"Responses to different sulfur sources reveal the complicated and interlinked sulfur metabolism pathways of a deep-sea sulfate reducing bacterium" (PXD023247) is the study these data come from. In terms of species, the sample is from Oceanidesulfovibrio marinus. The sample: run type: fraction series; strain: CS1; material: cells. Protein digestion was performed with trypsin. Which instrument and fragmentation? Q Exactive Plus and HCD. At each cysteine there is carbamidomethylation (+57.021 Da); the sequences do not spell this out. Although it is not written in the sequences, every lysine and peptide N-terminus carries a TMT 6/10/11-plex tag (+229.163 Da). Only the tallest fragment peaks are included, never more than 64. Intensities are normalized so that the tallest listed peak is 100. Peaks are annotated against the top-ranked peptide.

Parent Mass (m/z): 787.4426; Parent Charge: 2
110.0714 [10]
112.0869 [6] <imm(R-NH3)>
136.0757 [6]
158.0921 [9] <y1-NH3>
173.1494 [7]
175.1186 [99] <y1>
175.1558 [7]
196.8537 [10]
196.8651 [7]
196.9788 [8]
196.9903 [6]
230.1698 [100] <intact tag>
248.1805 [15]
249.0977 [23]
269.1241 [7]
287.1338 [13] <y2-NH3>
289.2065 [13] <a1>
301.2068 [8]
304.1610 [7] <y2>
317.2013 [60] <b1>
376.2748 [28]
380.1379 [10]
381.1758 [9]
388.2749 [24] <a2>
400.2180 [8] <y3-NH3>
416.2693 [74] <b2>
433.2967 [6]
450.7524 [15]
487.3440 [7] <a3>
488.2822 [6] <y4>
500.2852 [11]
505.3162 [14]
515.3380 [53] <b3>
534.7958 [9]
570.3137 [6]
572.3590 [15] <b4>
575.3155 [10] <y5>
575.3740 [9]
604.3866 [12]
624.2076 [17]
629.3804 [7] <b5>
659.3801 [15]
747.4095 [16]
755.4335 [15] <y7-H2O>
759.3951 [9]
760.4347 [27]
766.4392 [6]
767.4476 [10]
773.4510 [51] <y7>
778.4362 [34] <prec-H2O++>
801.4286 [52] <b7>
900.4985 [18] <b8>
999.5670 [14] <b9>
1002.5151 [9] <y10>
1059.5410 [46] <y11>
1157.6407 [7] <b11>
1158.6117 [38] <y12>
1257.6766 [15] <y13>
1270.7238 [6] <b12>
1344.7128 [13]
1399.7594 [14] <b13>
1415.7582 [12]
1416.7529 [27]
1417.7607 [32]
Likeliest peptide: SVVGGGDVVSAIER
Reliability: 99%
Close rivals: nothing close
Modified residues: only the fixed ones
Chemical formula: C64[13C]4H117N18[15N]O23
Calculated monoisotopic mass: 1572.8674 Da
Precursor mass error: +2.0 ppm
Bonds covered: 12 of 13
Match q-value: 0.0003
Source protein: Phosphoglycerate kinase (pgk, A0A6P1ZLI5)
Measured neutral mass: 1572.871 Da
Residues whose order the peaks leave open: G6-D7